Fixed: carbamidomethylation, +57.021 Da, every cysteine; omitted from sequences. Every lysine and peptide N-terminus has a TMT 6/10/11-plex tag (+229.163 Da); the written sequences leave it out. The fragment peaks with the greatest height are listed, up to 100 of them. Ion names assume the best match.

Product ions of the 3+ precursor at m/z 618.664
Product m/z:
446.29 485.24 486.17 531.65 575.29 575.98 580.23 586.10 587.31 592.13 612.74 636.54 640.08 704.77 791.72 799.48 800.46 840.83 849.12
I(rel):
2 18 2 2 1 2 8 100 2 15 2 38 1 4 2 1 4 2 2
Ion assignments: 446.29: y4 | 575.29: y5 | 636.54: y9^2 | 575.98: b6^2 | 704.77: b8^2 | 840.83: b11^2 | 485.24: b3-H3PO4 | 586.10: prec-H3PO4^3 | 612.74: prec-H2O^3 | 486.17: b3-H3PO4 iso1
Suggested sequence: EGS[+79.9663]PLKEESLAR
Assignment confidence: 99%
Theoretical neutral mass: 1852.9701 Da | Organism: Mus musculus | Neutral mass: 1852.970 Da

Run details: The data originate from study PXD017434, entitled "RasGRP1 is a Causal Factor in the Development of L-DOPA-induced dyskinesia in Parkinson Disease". The sample was taken from Mus musculus. Cleavage enzyme: trypsin. Fragment spectra were generated by CID and measured on Orbitrap Fusion. Fragment m/z values are accurate only to about 0.5.